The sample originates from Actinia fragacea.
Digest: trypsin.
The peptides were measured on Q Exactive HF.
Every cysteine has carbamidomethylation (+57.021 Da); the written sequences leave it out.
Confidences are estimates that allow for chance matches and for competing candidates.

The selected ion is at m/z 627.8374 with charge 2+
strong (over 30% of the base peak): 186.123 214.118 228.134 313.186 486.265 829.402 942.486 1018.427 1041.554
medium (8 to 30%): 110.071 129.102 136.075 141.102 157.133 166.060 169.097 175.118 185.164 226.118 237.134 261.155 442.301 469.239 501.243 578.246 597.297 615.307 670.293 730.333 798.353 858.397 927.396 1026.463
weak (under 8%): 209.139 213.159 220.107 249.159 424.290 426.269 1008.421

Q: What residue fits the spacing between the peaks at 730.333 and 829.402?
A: It works out to 99.069, which fits valine (V) (residue mass 99.068).

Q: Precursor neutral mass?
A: Taking the proton mass 1.00728 off the m/z and then multiplying by 2 gives 1253.660 Da.

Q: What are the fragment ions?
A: 129.102 (y1-18), 185.164 (int. VI-28), 186.123 (a2), 213.159 (int. VI), 214.118 (b2), 226.118 (int. PQ), 261.155 (y2), 313.186 (b3), 426.269 (b4), 469.239 (y4-17), 486.265 (y4), 597.297 (y5-18), 615.307 (y5), 730.333 (y6), 829.402 (y7), 942.486 (y8), 1041.554 (y9)

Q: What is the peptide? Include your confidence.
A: NVVIVDEPQNK, high

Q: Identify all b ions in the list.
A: b2, b3 and b4.

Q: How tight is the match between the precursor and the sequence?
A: Using the theoretical m/z of 627.8381, one obtains an error of -1.1 ppm.

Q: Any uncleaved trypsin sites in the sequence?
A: Missed sites: 0.